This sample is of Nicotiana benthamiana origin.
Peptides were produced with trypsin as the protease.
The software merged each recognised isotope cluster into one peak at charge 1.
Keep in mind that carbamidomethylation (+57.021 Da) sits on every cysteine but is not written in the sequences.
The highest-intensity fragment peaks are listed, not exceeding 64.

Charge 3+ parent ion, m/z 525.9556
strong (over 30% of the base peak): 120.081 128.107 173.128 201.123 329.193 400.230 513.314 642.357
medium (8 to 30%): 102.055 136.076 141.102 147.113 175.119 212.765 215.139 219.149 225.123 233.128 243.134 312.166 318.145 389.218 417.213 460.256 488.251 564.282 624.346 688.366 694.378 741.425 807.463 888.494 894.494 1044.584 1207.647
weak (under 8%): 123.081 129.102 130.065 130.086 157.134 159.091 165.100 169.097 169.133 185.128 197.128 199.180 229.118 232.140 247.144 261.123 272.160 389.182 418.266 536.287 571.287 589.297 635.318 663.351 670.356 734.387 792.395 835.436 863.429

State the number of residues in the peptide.
Length: 15 residues.

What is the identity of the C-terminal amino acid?
R, arginine.

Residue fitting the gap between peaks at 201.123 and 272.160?
Here the gap is 71.037, a match for alanine (A) with its residue mass of 71.037.

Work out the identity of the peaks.
y1 +R 175.12 | y2 +G 232.14 | y3 +P 329.19 | y3^2 165.10 | y4 +A 400.23 | y5 +I 513.31 | y6 +E 642.36 | y7 +V 741.43 | y8 +F 888.49 | y10 +GV 1044.58 | y11 +Y 1207.65 | b2 +SI 201.12 | b3 +A 272.16 | b6 +PYG 589.30 | b7 +V 688.37 | b8 +F 835.44 | y3-17 312.17 | y6-18 624.35 | b6-18 571.29 | b7-18 670.36 | a2 173.13 | int AP-28 141.10 | int IA-28 157.13 | int AP 169.10 | int IA 185.13 | int EI-28 215.14 | int VF-28 219.15 | int EI-18 225.12 | int VE 229.12 | int PY-28 233.13 | int EI 243.13 | int VF 247.14 | int PY 261.12 | int PYG 318.15 | int APYG 389.18 | int PYGV 417.21 | int PYGVF 564.28 | int PYGVFV 663.35 | Imm-E 102.06 | Imm-F 120.08 | Imm-Y 136.08

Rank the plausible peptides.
{"SIAPYGVFVEIAPGR": "high"}